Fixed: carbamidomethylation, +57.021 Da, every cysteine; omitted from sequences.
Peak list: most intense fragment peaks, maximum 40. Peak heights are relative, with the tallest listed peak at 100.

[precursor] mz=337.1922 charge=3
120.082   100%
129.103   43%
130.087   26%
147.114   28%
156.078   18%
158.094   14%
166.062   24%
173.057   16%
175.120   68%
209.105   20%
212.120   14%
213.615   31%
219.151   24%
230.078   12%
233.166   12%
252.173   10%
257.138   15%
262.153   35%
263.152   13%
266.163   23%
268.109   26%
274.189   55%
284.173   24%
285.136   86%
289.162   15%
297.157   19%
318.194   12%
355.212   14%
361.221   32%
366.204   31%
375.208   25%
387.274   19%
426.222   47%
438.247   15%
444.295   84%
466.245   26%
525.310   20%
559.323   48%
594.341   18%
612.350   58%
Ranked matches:
  LFHSGLAHK	0.99
Modifications: none
Elemental formula: C47H72N14O11
Monoisotopic mass: 1008.5505 Da
Share of listed intensity explained: 35%
Backbone bonds with an ion: 6 of 8
Precursor neutral mass: 1008.555 Da
Residues whose order the peaks leave open: L1-F2, G5-L6
Annotation:
120.082   100% "Imm-F"
129.103   43% "y1-H2O"
130.087   26% "y1-NH3"
147.114   28% "y1"
156.078   18% "unassigned"
158.094   14% "unassigned"
166.062   24% "unassigned"
173.057   16% "unassigned"
175.120   68% "unassigned"
209.105   20% "unassigned"
212.120   14% "unassigned"
213.615   31% "unassigned"
219.151   24% "unassigned"
230.078   12% "unassigned"
233.166   12% "a2"
252.173   10% "unassigned"
257.138   15% "unassigned"
262.153   35% "unassigned"
263.152   13% "unassigned"
266.163   23% "y2-H2O"
268.109   26% "unassigned"
274.189   55% "unassigned"
284.173   24% "y2"
285.136   86% "unassigned"
289.162   15% "unassigned"
297.157   19% "unassigned"
318.194   12% "unassigned"
355.212   14% "y3"
361.221   32% "unassigned"
366.204   31% "y7-H2O(2+)"
375.208   25% "y7(2+)"
387.274   19% "unassigned"
426.222   47% "unassigned"
438.247   15% "unassigned"
444.295   84% "unassigned"
466.245   26% "unassigned"
525.310   20% "y5"
559.323   48% "unassigned"
594.341   18% "y6-H2O"
612.350   58% "y6"

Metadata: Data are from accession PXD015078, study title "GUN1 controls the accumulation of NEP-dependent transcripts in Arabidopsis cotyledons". Source organism: Arabidopsis thaliana. Sample details: strain: Col-0; genotype: wild type; material: seedlings (cotyledons); treatment: lincomycin; time: 6 days after sowing; extract: soluble protein fraction. Proteolysis: trypsin. The peptides were measured on Q Exactive.